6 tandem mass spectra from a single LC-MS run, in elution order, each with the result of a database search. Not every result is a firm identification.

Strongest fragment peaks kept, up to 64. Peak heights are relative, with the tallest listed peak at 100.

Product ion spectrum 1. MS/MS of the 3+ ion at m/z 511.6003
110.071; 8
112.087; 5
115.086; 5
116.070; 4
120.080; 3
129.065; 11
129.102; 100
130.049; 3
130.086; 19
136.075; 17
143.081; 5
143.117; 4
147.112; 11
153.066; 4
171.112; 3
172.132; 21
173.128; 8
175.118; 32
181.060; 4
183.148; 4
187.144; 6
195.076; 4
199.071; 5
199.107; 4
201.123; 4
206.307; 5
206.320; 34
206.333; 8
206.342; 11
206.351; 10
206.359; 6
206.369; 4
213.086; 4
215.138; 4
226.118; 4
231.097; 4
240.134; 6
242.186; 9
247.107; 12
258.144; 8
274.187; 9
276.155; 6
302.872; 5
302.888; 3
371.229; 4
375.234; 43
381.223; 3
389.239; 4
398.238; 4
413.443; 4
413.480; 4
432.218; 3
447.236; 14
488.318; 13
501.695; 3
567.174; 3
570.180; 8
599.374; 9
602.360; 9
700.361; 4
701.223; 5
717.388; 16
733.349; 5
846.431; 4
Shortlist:
* LKESQTQ(deam)DNITVR 85%
* LKESQ(deam)TQDNITVR 10%
Mass error: -3.3 ppm
Explained intensity: 24%
Neutral mass: 1531.779 Da
Order not shown by the fragments: L1-K2, S4-T6
Fragment ions (first sequence): 112.087 is immonium R-NH3 | 175.118 is y1 | 242.186 is b2 | 274.187 is y2 | 371.229 is b3 | 375.234 is y3 | 488.318 is y4 | 602.360 is y5 | 700.361 is y6-NH3 | 717.388 is y6 | 846.431 is y7

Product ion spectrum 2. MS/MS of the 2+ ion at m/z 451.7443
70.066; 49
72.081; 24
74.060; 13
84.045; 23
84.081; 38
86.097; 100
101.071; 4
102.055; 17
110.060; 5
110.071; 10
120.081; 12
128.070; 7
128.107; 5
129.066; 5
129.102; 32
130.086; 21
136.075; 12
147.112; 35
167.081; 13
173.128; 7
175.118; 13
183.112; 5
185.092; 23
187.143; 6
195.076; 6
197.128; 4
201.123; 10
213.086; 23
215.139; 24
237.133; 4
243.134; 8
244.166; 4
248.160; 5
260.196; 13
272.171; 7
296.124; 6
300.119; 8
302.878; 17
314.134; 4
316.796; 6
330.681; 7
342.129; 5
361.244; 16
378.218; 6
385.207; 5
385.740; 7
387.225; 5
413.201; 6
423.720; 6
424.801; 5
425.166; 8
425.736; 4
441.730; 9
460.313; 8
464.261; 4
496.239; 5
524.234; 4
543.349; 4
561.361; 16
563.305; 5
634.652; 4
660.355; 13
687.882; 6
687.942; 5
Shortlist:
* (+26)-EGETVTLK 85%
Mass error: -1.8 ppm
Explained intensity: 63%
Neutral mass: 901.474 Da
Order not shown by the fragments: E1-G2
Fragment ions: 72.081 is immonium V | 74.060 is immonium T | 84.045 is immonium E-H2O | 84.081 is immonium K-NH3 | 86.097 is immonium L/I | 102.055 is immonium E | 128.070 is a1 | 129.102 is y1-H2O | 130.086 is y1-NH3 | 147.112 is y1 | 173.128 is TV-CO internal | 183.112 is TV-H2O internal | 185.092 is a2 | 187.143 is TL-CO internal | 195.076 is b2-H2O | 197.128 is TL-H2O internal | 201.123 is TV internal | 213.086 is b2 | 215.139 is TL internal | 260.196 is y2 | 314.134 is a3 | 342.129 is b3 | 361.244 is y3 | 425.166 is b4-H2O | 460.313 is y4 | 524.234 is b5-H2O | 543.349 is y5-H2O | 561.361 is y5

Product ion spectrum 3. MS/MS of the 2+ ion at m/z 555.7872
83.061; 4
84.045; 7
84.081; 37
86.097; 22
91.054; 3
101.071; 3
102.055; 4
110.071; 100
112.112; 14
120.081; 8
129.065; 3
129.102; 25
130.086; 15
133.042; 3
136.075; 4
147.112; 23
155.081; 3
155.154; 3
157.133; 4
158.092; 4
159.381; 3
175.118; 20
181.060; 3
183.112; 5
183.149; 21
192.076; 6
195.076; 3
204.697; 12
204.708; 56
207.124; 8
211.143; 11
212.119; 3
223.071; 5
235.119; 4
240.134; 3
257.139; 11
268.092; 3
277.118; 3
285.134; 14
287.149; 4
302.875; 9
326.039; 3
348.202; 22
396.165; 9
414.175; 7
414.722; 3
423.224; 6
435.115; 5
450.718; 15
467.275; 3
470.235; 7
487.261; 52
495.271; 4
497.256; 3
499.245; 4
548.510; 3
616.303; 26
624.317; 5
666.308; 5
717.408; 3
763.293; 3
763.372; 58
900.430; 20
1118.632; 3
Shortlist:
* (+26)-LAHFEPSQR 50%
Neutral mass: 1109.560 Da
Fragment ions: 84.045 is immonium E-H2O | 86.097 is immonium L/I | 101.071 is immonium Q | 102.055 is immonium E | 110.071 is immonium H | 112.112 is a1 | 120.081 is immonium F | 158.092 is y1-NH3 | 175.118 is y1 | 183.149 is a2 | 211.143 is b2 | 257.139 is HF-CO internal | 277.118 is FE internal | 285.134 is HF internal | 348.202 is b3 | 396.165 is HFE-H2O internal | 414.175 is HFE internal | 450.718 is y7^2 | 467.275 is a4 | 470.235 is y4-NH3 | 487.261 is y4 | 495.271 is b4 | 616.303 is y5 | 624.317 is b5 | 763.372 is y6 | 900.430 is y7

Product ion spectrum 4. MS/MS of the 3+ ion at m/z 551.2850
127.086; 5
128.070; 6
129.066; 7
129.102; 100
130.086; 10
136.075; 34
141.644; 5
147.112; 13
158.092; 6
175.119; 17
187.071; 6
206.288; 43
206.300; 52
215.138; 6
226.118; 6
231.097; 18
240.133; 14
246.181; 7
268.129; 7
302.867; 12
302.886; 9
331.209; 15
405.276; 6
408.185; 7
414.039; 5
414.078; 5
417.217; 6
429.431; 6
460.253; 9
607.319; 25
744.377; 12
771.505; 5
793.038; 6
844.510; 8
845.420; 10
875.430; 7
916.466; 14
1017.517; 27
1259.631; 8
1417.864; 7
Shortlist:
* KYTEITATHFQ(deam)GVR 99%
Mass error: -2.1 ppm
Explained intensity: 31%
Neutral mass: 1650.833 Da
Order not shown by the fragments: K1-T3, E4-I5, G12-V13
Fragment ions: 136.075 is immonium Y | 158.092 is y1-NH3 | 175.119 is y1 | 331.209 is y3 | 460.253 is y4 | 607.319 is y5 | 744.377 is y6 | 845.420 is y7 | 916.466 is y8 | 1017.517 is y9 | 1259.631 is y11

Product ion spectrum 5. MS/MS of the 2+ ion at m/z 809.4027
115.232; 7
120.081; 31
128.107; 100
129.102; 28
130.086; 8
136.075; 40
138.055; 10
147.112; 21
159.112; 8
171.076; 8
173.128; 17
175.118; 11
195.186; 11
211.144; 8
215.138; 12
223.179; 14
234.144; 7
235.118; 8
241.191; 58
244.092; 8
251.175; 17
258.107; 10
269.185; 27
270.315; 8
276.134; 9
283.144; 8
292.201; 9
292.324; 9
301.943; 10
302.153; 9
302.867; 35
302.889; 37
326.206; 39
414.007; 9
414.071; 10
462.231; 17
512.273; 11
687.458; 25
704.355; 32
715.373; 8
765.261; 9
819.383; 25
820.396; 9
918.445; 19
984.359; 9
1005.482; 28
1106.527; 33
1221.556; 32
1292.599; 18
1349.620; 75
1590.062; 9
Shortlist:
* (ac)-ILGADTSVDLEETGR 80%
Neutral mass: 1616.791 Da
Fragment ions: 128.107 is a1 | 175.118 is y1 | 241.191 is a2 | 244.092 is GAD internal | 251.175 is b2-H2O | 269.185 is b2 | 326.206 is b3 | 462.231 is y4 | 512.273 is b5 | 704.355 is y6 | 819.383 is y7 | 918.445 is y8 | 1005.482 is y9 | 1106.527 is y10 | 1221.556 is y11 | 1292.599 is y12 | 1349.620 is y13

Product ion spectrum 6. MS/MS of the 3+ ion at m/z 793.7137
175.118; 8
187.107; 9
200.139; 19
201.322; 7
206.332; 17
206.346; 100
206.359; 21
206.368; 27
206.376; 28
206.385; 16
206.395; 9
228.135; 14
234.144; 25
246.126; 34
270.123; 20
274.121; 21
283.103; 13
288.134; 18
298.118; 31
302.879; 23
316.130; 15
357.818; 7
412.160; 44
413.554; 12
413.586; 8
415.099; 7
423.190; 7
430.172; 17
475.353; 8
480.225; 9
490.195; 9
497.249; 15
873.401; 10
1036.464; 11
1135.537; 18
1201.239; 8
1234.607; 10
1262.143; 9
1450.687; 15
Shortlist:
* EWNILC(cam)ITDVVYNHTATN(deam)SK 55%
* EWNILC(cam)ITDVVYN(deam)HTATNSK 30%
Neutral mass: 2378.119 Da
Fragment ions (first sequence): 234.144 is y2 | 288.134 is a2 | 298.118 is b2-H2O | 316.130 is b2 | 412.160 is b3-H2O | 430.172 is b3 | 490.195 is C(cam)ITD internal | 873.401 is y8 | 1036.464 is y9 | 1135.537 is y10 | 1234.607 is y11 | 1450.687 is y13

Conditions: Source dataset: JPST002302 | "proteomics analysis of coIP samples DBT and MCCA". Organism of origin: Mus musculus. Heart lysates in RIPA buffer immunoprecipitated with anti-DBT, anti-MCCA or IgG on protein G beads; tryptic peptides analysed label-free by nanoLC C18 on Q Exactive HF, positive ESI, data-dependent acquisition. Conditions of this sample: genotype: wild type; treatment: IgG control pull-down. Protease for the digest: trypsin. Fragmentation technique: HCD.